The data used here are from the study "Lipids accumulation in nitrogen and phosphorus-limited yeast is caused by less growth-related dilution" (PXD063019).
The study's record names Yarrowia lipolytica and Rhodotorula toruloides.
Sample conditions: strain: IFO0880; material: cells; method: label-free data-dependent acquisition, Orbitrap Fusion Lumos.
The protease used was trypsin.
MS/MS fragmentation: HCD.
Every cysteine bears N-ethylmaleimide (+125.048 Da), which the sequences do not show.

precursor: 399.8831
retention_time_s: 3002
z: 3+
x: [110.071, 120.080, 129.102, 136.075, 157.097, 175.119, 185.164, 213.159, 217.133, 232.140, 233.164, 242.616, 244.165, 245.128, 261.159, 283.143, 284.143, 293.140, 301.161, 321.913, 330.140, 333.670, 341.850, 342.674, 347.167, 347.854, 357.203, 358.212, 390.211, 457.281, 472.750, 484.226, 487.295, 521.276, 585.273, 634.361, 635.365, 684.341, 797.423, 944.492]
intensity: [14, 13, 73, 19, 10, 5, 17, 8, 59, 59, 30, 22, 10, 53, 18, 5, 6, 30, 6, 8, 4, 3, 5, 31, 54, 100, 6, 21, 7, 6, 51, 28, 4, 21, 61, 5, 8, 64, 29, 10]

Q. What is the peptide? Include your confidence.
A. GVPFIVTHDGR
Estimated probability: 99%

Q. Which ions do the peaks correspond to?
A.
175.119	y1
232.140	y2
347.167	y3
484.226	y4
242.616	y4^2
585.273	y5
293.140	y5^2
684.341	y6
342.674	y6^2
797.423	y7
944.492	y8
472.750	y8^2
521.276	y9^2
347.854	y9^3
157.097	b2
330.140	y3-NH3
333.670	y6-H2O^2
390.211	y7-H2O^2
129.102	a2
185.164	int IV-CO
213.159	int IV
217.133	int PF-CO
233.164	int FI-CO
245.128	int PF
261.159	int FI
358.212	int PFI
457.281	int VPFI
110.071	imm. H
120.080	imm. F